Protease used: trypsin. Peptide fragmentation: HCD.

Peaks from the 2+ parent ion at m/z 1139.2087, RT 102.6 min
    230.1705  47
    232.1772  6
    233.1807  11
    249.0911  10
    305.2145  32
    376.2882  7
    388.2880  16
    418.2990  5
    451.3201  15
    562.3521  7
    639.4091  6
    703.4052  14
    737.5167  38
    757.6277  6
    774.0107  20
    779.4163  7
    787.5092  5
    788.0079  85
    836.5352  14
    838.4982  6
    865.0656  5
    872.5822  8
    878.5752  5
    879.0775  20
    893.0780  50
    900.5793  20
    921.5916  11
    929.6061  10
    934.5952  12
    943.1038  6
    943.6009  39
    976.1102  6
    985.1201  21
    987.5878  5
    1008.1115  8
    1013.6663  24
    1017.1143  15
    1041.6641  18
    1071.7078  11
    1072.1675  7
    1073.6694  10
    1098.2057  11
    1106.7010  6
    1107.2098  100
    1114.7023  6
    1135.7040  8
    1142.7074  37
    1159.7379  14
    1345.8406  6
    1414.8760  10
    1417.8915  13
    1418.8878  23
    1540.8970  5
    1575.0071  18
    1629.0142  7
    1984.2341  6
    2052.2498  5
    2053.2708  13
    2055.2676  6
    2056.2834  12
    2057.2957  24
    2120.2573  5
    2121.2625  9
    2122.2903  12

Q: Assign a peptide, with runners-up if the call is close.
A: [+304.2071]-K[+304.2071]YLEK[+304.2071]PITM[+15.9949]LL (confidence 99%)

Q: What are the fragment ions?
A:
- y6, 703.41
- y7 +K[+304.2071], 1135.70
- y10 +YLE, 1540.90
- b1 +[+304.2071]-K[+304.2071], 737.52
- b2 +Y, 900.58
- b3 +L, 1013.67
- b4 +E, 1142.71
- b5 +K[+304.2071], 1575.01
- b5(2+), 788.01
- b6(2+) +P, 836.54
- b7(2+) +I, 893.08
- b8(2+) +T, 943.60
- b9(2+) +M[+15.9949], 1017.11
- b10(2+) +L, 1073.67
- y6-64, 639.41
- y7-64, 1071.71
- b8-18(2+), 934.60
- b9-18(2+), 1008.11
- a2, 872.58
- prec-64(2+), 1107.21
- internal YLEK[+304.2071], 838.50
- whole tag, 305.21

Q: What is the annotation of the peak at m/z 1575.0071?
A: m/z 1575.0071 corresponds to b5, i.e. the first 5 residues (KYLEK), charge 1+.

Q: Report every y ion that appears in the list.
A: y6, y7 and y10.

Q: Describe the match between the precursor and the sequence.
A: The deviation from the calculated m/z of 1139.2073 is +1.3 ppm.

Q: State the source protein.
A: Dihydrolipoyllysine-residue acetyltransferase component of pyruvate dehydrogenase complex, mitochondrial (DLAT, P10515, Homo sapiens), residues 637 to 647.